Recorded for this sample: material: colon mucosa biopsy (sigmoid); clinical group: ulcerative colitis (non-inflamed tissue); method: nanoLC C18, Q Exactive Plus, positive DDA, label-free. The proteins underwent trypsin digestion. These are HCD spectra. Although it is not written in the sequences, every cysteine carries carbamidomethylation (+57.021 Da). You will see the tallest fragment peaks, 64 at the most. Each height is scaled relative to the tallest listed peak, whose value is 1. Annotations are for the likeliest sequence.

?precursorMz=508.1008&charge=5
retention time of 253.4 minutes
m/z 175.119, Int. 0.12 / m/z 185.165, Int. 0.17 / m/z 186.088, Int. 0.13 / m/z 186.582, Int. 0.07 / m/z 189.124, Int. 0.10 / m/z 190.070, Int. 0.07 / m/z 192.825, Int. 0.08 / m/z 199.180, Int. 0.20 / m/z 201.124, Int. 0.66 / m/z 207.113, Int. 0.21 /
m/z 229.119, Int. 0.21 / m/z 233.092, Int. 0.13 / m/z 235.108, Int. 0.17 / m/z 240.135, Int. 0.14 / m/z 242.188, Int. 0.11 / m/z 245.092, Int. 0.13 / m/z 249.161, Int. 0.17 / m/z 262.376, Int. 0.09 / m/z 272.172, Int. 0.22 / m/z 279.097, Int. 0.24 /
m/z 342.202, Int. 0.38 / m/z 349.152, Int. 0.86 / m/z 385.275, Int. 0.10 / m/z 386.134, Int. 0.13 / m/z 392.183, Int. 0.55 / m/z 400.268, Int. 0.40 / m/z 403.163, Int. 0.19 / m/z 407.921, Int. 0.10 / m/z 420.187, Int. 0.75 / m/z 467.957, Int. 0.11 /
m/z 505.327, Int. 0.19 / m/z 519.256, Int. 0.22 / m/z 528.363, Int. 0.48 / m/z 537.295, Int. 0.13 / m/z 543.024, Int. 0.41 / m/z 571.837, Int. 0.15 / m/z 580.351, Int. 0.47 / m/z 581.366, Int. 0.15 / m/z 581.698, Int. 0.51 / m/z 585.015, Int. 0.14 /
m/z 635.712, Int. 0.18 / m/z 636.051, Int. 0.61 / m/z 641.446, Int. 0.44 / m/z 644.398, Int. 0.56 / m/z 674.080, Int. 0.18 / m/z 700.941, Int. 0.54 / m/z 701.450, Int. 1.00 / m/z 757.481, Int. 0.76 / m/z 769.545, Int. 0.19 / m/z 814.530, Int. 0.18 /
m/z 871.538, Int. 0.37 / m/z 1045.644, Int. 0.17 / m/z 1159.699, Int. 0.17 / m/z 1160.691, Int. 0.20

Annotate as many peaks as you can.
y1 175.119 | y2 272.172 | y3 400.268 | y4 528.363 | y5 641.446 | y6 769.545 | y6(2+) 385.275 | y8 1045.644 | y9 1159.699 | y9(2+) 580.351 | y10(2+) 644.398 | y11(2+) 700.941 | y12(2+) 757.481 | y12(3+) 505.327 | y13(3+) 543.024 | y14(2+) 871.538 | y14(3+) 581.366 | y15(3+) 635.712 | b2 186.088 | b3 349.152 | b4 420.187 | b5 519.256 | y9-17(2+) 571.837 | b4-17 403.163 | int(DI-28) 201.124 | int(AY-28) 207.113 | int(DI) 229.119 | int(AY) 235.108 | int(LK) 242.188 | int(YD) 279.097 | int(DII) 342.202 | int(LYD) 392.183

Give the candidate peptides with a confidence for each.
1) NAYAVLYDIILKNFEKLKKPR	99%